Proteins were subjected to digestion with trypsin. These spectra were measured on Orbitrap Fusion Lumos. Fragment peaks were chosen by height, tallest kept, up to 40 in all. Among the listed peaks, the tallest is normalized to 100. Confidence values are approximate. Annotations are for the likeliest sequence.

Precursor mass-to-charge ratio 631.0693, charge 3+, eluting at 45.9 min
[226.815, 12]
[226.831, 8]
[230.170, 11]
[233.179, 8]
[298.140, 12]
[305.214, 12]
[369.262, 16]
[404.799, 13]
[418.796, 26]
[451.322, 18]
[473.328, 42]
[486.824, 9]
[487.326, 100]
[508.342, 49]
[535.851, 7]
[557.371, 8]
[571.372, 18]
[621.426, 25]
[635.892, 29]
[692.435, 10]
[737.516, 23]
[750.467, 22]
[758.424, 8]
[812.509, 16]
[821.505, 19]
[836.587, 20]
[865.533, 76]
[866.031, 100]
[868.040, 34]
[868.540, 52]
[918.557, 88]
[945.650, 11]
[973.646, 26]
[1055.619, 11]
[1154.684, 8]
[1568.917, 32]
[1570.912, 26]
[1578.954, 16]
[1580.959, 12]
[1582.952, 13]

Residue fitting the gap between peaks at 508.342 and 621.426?
Measured gap 113.084 versus residue mass 113.084: a match to leucine or isoleucine (L/I).

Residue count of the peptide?
Residues: 9.

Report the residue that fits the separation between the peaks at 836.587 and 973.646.
The match is histidine (H): gap 137.059, residue mass 137.059.

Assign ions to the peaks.
ion	m/z
y1 +K(tmtpro)	451.322
y2 +G	508.342
y3 +L	621.426
y4 +E	750.467
y5 +A	821.505
y6 +P	918.557
y7 +H	1055.619
y8 +V	1154.684
b1 +(tmtpro)-K(tmtpro)	737.516
b1^2	369.262
b2 +V	836.587
b2^2	418.796
b3 +H	973.646
b3^2	487.326
b4^2 +P	535.851
b5^2 +A	571.372
b6^2 +E	635.892
b7^2 +L	692.435
a3	945.650
int(PAE)	298.140
whole tag	305.214

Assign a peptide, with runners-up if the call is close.
(tmtpro)-K(tmtpro)VHPAELGK(tmtpro)
How sure: 0.99

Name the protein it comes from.
Acetyl-CoA acyltransferase (Bd1835, Q6MM13), residues 26 to 34.

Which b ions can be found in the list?
b1, b2, b3, b4, b5, b6 and b7.

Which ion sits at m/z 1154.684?
The ion y8 accounts for m/z 1154.684: the last 8 residues (VHPAELGK), charge 1+.